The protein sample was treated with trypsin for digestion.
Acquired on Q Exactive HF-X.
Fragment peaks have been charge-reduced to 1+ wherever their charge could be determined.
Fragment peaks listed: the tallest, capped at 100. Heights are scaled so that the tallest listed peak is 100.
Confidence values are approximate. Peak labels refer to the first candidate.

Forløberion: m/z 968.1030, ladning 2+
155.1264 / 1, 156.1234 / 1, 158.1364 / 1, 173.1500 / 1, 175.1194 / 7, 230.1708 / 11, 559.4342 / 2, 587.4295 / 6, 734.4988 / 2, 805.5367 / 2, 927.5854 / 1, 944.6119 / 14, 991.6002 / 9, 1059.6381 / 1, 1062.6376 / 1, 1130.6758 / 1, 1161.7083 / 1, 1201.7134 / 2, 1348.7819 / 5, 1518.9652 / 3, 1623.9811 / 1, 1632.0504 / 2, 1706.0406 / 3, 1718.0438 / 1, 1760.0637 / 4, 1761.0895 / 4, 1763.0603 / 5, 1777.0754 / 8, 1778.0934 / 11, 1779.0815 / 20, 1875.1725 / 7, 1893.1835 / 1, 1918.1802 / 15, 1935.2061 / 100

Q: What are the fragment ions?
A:
175.12	y1 +R
944.61	y6
1059.64	y7 +D
1130.68	y8 +A
1201.71	y9 +A
1348.78	y10 +F
587.43	b1 +(tmt)-K(tmt)
734.50	b2 +F
805.54	b3 +A
991.60	b5 +AD
1062.64	b6 +A
1161.71	b7 +V
1518.97	b8 +K(tmt)
1632.05	b9 +L
1761.09	b10 +E
927.59	y6-NH3
559.43	a1
1935.21	prec
230.17	intact tag

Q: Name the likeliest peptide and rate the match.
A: {"(tmt)-K(tmt)FAADAVK(tmt)LER": "99%"}

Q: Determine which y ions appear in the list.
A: y1, y6, y7, y8, y9 and y10.